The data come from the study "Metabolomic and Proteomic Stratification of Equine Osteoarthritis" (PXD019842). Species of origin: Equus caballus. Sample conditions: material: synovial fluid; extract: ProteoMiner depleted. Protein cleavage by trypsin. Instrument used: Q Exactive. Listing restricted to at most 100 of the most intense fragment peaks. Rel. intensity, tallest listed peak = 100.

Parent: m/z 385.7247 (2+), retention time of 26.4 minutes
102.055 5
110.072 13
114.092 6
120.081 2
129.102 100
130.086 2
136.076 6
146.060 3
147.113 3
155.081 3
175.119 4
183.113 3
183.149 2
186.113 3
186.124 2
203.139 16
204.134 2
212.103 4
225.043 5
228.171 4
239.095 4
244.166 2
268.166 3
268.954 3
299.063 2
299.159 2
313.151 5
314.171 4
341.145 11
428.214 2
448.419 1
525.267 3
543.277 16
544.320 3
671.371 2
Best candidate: KVSDPPK
Chance of being right: 0.90
Mods: none
Error: +1.9 ppm
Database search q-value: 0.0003
Protein's organism: Equus caballus
Observed mass: 769.435 Da
Ions assigned: {"y1": 147.113, "y2": 244.166, "y5": 543.277, "b2": 228.171, "y1-H2O": 129.102, "y1-NH3": 130.086, "y5-H2O": 525.267}